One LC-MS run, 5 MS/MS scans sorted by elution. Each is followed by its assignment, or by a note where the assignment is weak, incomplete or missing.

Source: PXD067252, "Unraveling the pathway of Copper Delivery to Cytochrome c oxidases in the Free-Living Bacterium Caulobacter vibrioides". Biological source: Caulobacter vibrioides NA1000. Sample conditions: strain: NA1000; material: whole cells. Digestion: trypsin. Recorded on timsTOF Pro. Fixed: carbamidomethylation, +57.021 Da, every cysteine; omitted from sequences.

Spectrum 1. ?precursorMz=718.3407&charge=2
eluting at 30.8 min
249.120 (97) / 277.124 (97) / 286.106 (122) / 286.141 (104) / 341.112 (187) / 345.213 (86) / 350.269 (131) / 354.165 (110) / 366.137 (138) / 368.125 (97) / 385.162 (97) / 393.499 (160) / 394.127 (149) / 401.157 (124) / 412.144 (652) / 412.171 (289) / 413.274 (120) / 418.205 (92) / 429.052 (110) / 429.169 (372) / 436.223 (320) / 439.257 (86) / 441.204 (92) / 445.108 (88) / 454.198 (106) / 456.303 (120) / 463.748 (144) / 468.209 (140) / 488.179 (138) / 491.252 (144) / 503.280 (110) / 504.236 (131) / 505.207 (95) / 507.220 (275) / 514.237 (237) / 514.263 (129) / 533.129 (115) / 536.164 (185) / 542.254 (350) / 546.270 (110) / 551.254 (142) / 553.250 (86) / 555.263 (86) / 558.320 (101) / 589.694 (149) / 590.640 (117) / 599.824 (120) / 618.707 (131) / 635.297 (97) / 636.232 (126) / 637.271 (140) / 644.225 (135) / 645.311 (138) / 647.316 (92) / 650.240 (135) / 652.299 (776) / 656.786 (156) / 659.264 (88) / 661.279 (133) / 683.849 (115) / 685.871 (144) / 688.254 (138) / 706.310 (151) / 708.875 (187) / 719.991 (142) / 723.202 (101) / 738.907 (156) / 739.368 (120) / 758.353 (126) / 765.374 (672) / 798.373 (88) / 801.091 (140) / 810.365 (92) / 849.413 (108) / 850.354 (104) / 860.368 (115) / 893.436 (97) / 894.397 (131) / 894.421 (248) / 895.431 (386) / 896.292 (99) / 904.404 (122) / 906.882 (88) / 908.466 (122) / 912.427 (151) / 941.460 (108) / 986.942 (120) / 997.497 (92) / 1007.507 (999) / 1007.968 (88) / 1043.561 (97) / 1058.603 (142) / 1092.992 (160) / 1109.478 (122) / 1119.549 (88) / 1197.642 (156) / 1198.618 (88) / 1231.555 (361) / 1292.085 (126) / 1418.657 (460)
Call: GAGNEIQ[+0.9840]LTDSMAK
Reliability: good, 90%
Lower-ranked matches: n/a
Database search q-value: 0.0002
Taxon: Caulobacter vibrioides
Fragment matches: 412.14 = b5-NH3 | 418.21 = y4-H2O | 429.17 = b5 | 436.22 = y4 | 514.26 = a6 | 542.25 = b6 | 551.25 = y5 | 645.31 = y12-H2O^2+ | 652.30 = y6 | 765.37 = y7 | 894.42 = y8 | 1007.51 = y9

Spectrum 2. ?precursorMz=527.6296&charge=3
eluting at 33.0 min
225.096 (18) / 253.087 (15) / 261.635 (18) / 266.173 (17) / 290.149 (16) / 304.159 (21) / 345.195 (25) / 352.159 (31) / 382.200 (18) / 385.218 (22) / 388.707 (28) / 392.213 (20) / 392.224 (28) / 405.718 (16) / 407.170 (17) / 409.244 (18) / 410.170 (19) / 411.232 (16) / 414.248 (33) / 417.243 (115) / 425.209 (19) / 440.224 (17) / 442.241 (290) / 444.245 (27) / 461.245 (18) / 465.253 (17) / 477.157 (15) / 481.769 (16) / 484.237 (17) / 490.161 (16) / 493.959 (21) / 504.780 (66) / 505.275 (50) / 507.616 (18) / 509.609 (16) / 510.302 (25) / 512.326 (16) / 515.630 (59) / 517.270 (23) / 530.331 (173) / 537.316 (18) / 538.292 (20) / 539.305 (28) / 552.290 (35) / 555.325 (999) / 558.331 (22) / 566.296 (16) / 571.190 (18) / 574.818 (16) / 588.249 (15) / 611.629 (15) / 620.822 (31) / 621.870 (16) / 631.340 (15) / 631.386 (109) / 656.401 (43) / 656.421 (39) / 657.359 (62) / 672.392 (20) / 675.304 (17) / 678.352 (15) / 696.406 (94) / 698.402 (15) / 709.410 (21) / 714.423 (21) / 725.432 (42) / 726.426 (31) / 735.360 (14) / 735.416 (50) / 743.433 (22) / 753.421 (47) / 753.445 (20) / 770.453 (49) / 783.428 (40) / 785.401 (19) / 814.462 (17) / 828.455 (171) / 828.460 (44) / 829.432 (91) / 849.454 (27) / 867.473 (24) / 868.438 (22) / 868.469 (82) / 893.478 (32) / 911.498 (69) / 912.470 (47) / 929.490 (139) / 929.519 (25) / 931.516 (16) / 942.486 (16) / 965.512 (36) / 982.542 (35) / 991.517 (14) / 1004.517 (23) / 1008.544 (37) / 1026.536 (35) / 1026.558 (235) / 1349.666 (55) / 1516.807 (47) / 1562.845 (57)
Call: RVEGLPTNT[-18.0106]TLLER
Reliability: good, 85%
Lower-ranked matches: RVEGLPTNTT[-18.0106]LLER, speculative, 5%
The site of the modification is ambiguous.
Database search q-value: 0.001
Taxon: Caulobacter vibrioides
Fragment matches for the first candidate: 304.16 = y2 | 385.22 = b3 | 414.25 = a4 | 417.24 = y3 | 425.21 = b4-NH3 | 442.24 = b4 | 465.25 = y8^2+ | 504.78 = y9-H2O^2+ | 505.28 = y9-NH3^2+ | 512.33 = y4-H2O | 517.27 = b10-H2O^2+ | 530.33 = y4 | 537.32 = b5-H2O | 538.29 = b5-NH3 | 555.33 = b5 | 631.39 = y5 | 696.41 = y6-H2O | 714.42 = y6 | 725.43 = a7 | 735.42 = b7-H2O | 753.42 = b7 | 828.46 = y7 | 849.45 = b8-H2O | 867.47 = b8 | 911.50 = y8-H2O | 912.47 = y8-NH3 | 929.52 = y8 | 1008.54 = y9-H2O | 1026.56 = y9

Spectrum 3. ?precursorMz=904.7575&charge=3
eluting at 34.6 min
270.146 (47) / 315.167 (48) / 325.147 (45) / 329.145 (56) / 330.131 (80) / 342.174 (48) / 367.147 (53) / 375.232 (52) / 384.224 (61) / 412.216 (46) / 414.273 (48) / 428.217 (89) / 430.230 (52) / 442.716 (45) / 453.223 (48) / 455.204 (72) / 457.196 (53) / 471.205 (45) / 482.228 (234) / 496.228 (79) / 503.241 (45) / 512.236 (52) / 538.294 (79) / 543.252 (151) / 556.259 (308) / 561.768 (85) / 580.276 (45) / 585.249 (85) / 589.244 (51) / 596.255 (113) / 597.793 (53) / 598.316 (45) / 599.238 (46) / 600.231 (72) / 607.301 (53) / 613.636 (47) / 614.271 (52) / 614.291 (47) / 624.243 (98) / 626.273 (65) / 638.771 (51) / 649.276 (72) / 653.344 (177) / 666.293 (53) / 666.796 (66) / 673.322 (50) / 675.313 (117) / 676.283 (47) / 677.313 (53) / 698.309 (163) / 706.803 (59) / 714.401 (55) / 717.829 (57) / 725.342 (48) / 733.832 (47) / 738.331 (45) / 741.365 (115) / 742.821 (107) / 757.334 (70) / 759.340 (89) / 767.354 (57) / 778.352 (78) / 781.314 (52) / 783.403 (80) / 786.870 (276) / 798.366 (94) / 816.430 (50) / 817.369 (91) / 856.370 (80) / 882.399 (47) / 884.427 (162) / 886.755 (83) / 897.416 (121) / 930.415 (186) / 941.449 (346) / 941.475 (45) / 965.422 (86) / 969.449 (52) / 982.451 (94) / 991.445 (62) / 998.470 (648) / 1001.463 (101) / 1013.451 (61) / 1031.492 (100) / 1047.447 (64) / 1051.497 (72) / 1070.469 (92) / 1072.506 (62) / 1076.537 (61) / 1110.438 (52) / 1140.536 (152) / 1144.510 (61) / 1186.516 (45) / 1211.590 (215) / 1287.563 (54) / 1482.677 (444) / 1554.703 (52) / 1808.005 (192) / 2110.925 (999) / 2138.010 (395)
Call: VDVNQGTTDVDSPTAAAAGGTMNYVTR as its M+1 isotope
Reliability: good, 90%
Lower-ranked matches: n/a
Taxon: Caulobacter vibrioides
Fragment matches: 270.15 = int. PTA | 315.17 = int. TAAA | 329.15 = int. DVN | 330.13 = int. DVD | 342.17 = int. VNQ | 375.23 = y3 | 412.22 = int. PTAAA | 428.22 = b4 | 442.72 = y7^2+ | 538.29 = y4 | 561.77 = y11-H2O^2+ | 597.79 = y12-NH3^2+ | 798.37 = b8-NH3 | 884.43 = y7 | 930.42 = b9 | 941.45 = y8 | 998.47 = y9 | 1051.50 = y10-H2O | 1140.54 = y11 | 1144.51 = b11 | 1211.59 = y12 | 1482.68 = b15-H2O | 1554.70 = b16-NH3 | 2138.01 = y22-H2O

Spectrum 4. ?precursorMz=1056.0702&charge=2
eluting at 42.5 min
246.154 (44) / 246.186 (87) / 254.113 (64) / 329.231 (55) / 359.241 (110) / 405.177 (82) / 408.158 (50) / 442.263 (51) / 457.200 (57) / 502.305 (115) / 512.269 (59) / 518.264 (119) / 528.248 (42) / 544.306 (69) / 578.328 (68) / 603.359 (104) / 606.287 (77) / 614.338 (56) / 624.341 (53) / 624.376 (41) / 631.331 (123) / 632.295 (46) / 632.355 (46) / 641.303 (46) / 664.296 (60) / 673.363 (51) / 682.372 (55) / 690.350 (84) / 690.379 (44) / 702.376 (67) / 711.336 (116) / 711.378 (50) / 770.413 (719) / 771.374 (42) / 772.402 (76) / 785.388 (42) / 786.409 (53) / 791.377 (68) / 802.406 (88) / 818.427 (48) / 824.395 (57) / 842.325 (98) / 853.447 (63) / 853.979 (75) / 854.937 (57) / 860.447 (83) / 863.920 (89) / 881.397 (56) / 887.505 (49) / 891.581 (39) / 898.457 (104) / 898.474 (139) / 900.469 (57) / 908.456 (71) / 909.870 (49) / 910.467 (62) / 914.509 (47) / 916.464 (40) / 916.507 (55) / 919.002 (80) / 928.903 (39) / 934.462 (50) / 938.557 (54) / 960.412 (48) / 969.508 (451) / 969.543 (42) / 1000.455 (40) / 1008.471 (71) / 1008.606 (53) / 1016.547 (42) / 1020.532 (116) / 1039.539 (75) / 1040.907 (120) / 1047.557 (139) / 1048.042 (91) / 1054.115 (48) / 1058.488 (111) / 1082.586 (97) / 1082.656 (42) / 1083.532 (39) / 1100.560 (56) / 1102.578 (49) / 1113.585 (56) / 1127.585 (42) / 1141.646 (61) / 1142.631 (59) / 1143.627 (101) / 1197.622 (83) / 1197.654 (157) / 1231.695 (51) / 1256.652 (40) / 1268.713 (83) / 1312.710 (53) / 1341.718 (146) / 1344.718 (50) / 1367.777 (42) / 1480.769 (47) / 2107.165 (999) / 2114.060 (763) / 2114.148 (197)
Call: FQ[+0.9840]QLLNGLNIAQPENAIAR
Reliability: fair, 65%
Lower-ranked matches: FQQ[+0.9840]LLNGLNIAQPENAIAR, speculative, 30%
The site of the modification is ambiguous.
Taxon: Caulobacter vibrioides
Fragment matches for the first candidate: 246.15 = y2 | 359.24 = y3 | 405.18 = b3 | 518.26 = b4 | 673.36 = y6 | 770.41 = y7 | 785.39 = b7-NH3 | 802.41 = b7 | 853.98 = y16^2+ | 898.47 = y8 | 969.51 = y9 | 1047.56 = precursor-NH3^2+ | 1082.59 = y10 | 1142.63 = b10 | 1341.72 = b12 | 1480.77 = y14

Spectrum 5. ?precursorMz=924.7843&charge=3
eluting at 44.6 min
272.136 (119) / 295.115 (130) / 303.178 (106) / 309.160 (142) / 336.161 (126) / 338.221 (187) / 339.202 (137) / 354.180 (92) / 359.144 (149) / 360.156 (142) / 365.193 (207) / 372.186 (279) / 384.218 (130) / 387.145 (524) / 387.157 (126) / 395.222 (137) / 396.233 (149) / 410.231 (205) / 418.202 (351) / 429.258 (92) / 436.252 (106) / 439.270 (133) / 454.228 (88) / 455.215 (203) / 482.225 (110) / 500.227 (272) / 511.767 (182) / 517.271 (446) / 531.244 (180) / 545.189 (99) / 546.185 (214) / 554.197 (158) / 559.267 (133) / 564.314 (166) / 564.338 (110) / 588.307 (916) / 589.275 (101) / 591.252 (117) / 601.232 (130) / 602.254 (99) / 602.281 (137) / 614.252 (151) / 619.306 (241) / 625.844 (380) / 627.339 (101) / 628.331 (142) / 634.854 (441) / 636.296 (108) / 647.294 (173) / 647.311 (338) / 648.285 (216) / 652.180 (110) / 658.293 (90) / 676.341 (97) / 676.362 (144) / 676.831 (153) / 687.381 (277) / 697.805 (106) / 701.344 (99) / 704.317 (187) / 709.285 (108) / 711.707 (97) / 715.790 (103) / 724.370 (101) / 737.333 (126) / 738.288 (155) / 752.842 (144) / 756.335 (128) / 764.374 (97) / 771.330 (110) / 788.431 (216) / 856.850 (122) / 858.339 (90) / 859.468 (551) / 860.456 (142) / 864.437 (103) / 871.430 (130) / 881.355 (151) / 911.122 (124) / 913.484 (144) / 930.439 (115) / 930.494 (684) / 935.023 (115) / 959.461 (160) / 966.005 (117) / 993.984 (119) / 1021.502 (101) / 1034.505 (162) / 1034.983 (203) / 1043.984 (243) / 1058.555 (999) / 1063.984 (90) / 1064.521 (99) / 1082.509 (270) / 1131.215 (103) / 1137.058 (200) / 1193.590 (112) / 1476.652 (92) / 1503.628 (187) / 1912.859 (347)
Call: AEGELFGPSAWDDQPIQAATVAVDGAR as its M+1 isotope
Reliability: good, 90%
Lower-ranked matches: n/a
Taxon: Caulobacter vibrioides
Fragment matches: 303.18 = y3 | 339.20 = int. QPI | 372.19 = int. QAAT | 387.15 = b4 | 418.20 = y4 | 454.23 = int. DQPI | 482.23 = b5-H2O | 500.23 = b5 | 517.27 = y5 | 588.31 = y6 | 619.31 = a6 | 625.84 = y13-H2O^2+ | 634.85 = y13^2+ | 647.31 = b6 | 687.38 = y7 | 704.32 = b7 | 788.43 = y8 | 859.47 = y9 | 913.48 = y10-NH3 | 930.49 = y10 | 959.46 = b10 | 1034.51 = y20^2+ | 1058.56 = y11 | 1503.63 = b14 | 1912.86 = b18